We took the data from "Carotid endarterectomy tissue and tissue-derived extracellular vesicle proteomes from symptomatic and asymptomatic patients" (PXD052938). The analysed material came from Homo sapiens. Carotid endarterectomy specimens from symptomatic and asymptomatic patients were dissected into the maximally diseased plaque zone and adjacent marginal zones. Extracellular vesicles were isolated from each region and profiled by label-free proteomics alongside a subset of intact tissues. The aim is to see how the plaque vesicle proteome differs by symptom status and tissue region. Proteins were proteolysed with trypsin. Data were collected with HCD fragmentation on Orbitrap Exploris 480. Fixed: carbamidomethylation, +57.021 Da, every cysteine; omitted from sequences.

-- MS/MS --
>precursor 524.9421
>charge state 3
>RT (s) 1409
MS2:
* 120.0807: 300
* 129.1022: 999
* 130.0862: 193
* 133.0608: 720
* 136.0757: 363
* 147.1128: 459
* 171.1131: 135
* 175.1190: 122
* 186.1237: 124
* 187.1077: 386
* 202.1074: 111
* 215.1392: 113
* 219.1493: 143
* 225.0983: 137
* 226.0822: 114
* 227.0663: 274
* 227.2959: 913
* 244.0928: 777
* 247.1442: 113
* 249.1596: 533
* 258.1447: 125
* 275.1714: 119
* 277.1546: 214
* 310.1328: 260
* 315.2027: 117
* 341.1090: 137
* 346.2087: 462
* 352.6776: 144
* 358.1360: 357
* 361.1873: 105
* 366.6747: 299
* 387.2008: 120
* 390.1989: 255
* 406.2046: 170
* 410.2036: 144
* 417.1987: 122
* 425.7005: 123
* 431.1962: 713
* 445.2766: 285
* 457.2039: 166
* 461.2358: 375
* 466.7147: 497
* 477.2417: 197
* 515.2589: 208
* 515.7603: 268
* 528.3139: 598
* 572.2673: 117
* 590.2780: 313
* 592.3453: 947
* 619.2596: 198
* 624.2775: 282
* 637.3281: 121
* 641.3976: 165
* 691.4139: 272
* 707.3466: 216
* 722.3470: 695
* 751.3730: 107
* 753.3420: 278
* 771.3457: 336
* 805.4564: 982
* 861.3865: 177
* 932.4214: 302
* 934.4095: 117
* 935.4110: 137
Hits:
1) HSHAGELEALGGVKPA (confidence 99%)
Modified residues: none
Calculated mass: 1571.8056 Da
Cleavages seen: 8 of 15
Organism: Homo sapiens
Measured neutral mass: 1571.804 Da
Fragment ions:
b8 2+: 431.1962
y6: 528.3139
b9 2+: 466.7147
y2: 187.1077
b9: 932.4214
b7 2+: 366.6747
b6 2+: 310.1328
b6: 619.2596
b8: 861.3865
y7: 641.3976
b2: 225.0983
y3: 315.2027